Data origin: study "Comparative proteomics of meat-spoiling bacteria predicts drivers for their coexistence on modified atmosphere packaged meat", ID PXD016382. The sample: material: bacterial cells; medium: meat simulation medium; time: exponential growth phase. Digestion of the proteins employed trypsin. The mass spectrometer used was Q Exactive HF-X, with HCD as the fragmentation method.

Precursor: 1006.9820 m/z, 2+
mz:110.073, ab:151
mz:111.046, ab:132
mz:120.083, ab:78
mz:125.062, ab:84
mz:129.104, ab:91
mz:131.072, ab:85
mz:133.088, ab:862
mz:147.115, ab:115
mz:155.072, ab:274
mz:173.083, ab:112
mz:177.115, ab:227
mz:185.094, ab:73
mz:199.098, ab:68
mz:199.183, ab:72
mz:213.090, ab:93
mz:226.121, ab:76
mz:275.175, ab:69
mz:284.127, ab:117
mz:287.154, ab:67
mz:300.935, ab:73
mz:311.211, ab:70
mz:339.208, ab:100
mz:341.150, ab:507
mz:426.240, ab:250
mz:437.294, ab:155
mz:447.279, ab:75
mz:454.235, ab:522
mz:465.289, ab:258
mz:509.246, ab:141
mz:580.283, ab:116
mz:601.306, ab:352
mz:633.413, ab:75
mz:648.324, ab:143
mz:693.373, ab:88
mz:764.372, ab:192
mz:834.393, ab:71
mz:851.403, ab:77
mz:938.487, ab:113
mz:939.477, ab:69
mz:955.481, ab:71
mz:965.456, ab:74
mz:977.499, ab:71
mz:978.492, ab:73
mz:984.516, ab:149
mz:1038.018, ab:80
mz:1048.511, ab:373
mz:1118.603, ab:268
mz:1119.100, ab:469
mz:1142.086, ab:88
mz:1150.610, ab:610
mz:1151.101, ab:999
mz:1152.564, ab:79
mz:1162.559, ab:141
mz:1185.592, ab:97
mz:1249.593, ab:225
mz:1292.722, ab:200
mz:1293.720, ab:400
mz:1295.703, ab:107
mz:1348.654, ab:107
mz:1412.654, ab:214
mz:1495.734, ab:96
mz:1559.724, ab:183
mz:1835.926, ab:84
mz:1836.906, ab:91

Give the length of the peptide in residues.
A total of 19 residues.

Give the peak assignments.
y1 +K (147.115); y3 +GA (275.175); y5 +SM(ox) (509.246); y6 +A (580.283); y7 +L (693.373); y10 +PEE (1048.511); y11 +N (1162.559); y12 +S (1249.593); y13 +Y (1412.654); y14 +F (1559.724); b2 +DP (213.090); b3 +A (284.127); b4 +G (341.150); b5 +L (454.235); b6 +F (601.306); b7 +Y (764.372); b8 +S (851.403); b9 +N (965.456); y1-H2O (129.104); y10-CH4SO (984.516); y12-CH4SO (1185.592); y13-CH4SO (1348.654); y14-CH4SO (1495.734); a2 (185.094); a5 (426.240); internal PAG (226.121); internal PAGL (339.208); imm. F (120.083)

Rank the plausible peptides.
{"DPAGLFYSNPEELASM(ox)GAK": "near certain"}

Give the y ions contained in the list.
y1, y3, y5, y6, y7, y10, y11, y12, y13 and y14.

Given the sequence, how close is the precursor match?
By calculation the m/z is 1006.9671, which means an error of +14.8 ppm.

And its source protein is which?
FAD-dependent oxidoreductase (RAK27_07505, A0AAW9JV79, Carnobacterium maltaromaticum), residues 54 to 72.

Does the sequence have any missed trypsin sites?
Zero.